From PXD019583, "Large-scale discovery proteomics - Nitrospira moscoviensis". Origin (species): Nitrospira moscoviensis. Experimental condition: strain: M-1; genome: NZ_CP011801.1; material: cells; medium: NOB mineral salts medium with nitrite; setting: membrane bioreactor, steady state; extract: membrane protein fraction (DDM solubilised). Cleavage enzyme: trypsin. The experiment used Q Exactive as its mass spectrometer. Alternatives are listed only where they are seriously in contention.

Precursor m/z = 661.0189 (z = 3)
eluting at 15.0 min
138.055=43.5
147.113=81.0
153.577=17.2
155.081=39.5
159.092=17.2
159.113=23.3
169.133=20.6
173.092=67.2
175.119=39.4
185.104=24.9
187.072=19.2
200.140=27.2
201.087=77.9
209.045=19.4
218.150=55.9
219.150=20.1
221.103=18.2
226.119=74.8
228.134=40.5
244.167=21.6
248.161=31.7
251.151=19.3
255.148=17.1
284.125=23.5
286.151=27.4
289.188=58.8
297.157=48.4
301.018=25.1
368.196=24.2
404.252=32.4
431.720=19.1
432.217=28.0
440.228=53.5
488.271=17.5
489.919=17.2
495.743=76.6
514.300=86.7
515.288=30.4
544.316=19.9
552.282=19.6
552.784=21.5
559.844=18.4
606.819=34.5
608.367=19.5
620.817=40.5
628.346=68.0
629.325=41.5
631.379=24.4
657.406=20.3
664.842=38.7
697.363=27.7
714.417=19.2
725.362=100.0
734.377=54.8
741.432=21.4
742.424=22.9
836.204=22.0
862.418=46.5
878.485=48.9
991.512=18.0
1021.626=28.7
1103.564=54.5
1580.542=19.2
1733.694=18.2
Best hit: (fo)-RTPGVGEHQLHINPQAAK
Chance of being right: 0.85
Other contenders: none of these - 0.15
PTMs: formylation on the N-terminus | Molecular formula: C85H137N29O26 | Theoretical neutral mass: 1980.0290 Da | Mass error: +3.0 ppm | Bonds covered: 13 of 17 | Order not fixed by the main ion series: P3-G4, V5-E7, P14-Q15
Explained peaks: 147.11: y1, 155.08: PG internal, 185.10: b1, 187.07: GE internal, 200.14: y2-H2O, 218.15: y2, 226.12: PQ internal, 228.13: IN internal, 251.15: LH internal, 286.15: b2, 289.19: y3, 297.16: PQA internal, 368.20: PQAA internal, 431.72: b8 2+, 440.23: b4, 495.74: b9 2+, 514.30: y5, 552.28: b10 2+, 552.78: b10 2+ iso1, 620.82: b11 2+, 628.35: y6, 697.36: a7, 725.36: b7, 734.38: b13 2+, 741.43: y7, 862.42: b8, 878.49: y8, 1103.56: b10